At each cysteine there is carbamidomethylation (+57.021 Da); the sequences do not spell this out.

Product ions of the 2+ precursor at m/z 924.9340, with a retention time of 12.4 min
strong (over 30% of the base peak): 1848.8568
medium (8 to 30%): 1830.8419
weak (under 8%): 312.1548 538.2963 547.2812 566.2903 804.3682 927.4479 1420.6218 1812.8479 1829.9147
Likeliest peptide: ELSVHYDVEGNAAETSK
Certainty: 60%
Neutral mass: 1847.853 Da
Annotation: 312.1548 [b3-H2O+], 538.2963 [a5+], 566.2903 [b5+], 1420.6218 [y13+], 1848.8568 [precursor+]

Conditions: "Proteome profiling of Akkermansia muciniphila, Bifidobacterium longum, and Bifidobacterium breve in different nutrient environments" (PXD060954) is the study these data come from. The biological material was derived from Akkermansia muciniphila ATCC BAA-835. Recorded for this sample: strain: ATCC BAA-835; treatment: monoculture; medium: BHI base medium; material: cell pellet; time: 24 h. Cleavage enzyme: trypsin. The instrument used was timsTOF Pro.